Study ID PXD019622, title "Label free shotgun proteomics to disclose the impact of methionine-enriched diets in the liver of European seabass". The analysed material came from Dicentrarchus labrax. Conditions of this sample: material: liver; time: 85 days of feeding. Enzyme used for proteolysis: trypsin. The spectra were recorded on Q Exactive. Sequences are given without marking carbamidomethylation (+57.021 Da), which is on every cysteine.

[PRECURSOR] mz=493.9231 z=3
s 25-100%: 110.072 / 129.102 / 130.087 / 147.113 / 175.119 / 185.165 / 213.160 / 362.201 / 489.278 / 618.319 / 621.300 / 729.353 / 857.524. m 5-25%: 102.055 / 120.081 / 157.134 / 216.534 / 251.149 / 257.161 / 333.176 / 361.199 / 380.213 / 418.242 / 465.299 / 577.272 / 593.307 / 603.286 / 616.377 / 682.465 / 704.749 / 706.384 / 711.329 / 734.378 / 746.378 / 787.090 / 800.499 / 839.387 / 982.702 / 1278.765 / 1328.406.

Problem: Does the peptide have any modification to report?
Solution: No modification to report.

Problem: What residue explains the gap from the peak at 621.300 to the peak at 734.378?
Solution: The spacing of 113.078 matches leucine or isoleucine (L/I), whose residue mass is 113.084.

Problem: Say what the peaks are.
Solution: 175.119: y1; 418.242: y3; 489.278: y4; 618.319: y5; 746.378: y6; 621.300: b5; 734.378: b6; 729.353: y6-17; 603.286: b5-18; 593.307: a5; 706.384: a6; 102.055: imm. E; 120.081: imm. F

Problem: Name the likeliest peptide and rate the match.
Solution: DRFTTLQEAKDR (secure)

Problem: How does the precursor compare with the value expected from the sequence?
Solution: Error -0.2 ppm vs. calculated m/z 493.9232.